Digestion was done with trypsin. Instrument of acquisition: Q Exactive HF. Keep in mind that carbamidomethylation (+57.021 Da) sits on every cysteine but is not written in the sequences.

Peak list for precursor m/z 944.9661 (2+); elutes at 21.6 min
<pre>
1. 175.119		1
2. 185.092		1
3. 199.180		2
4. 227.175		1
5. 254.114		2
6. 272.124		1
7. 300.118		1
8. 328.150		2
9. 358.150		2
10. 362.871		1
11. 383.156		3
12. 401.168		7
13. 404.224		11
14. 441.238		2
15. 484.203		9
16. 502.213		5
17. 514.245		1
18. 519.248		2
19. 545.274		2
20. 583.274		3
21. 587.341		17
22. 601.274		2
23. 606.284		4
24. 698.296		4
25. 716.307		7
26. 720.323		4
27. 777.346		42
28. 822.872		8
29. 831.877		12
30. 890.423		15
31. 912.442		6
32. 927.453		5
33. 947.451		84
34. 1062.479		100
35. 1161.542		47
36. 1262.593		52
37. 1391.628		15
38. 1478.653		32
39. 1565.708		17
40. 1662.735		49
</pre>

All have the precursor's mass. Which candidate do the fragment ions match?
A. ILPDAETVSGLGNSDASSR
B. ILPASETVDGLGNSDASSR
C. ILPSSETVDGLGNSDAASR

Best fit: C
Matching b and y ions: 5 for A, 5 for B and 17 for C.

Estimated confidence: near certain
What each peak is:
175.12,y1
185.09,PS internal
199.18,a2
227.18,b2
254.11,PSS-18 internal
272.12,PSS internal
401.17,PSSE internal
404.22,y4
502.21,PSSET internal
519.25,y5
606.28,y6
720.32,y7
777.35,y8
822.87,y17-18(2+)
831.88,y17(2+)
890.42,y9
947.45,y10
1062.48,y11
1161.54,y12
1262.59,y13
1391.63,y14
1478.65,y15
1565.71,y16
1662.74,y17